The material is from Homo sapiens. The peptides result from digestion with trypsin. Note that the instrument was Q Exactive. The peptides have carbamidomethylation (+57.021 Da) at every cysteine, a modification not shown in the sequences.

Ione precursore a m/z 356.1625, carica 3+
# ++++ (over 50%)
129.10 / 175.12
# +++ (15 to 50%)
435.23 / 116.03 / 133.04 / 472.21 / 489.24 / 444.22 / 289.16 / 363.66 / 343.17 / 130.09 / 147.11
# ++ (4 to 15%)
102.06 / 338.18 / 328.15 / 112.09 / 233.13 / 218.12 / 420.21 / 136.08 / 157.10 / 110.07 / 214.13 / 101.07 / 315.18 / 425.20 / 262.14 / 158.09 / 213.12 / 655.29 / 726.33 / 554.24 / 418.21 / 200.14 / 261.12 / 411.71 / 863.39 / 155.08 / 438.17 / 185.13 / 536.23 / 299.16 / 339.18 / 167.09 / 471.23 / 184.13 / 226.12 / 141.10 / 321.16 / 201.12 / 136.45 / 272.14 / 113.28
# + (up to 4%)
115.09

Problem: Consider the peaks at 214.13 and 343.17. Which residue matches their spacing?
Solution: For a gap of 129.04, the match is glutamate (E), with residue mass 129.04.

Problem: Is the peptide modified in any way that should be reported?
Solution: Negative.

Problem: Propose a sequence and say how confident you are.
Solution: RGEECPYR, very high, 99%

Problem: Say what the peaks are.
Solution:
y1	175.12
y3	435.23
immonium C(cam)	133.04
b4	472.21
a4	444.22
b3	343.17
immonium E	102.06
y2	338.18
immonium R-NH3	112.09
y3++	218.12
immonium Y	136.08
b2	214.13
a3	315.18
y1-NH3	158.09
y3-NH3	418.21
b7-NH3++	438.17
y2-NH3	321.16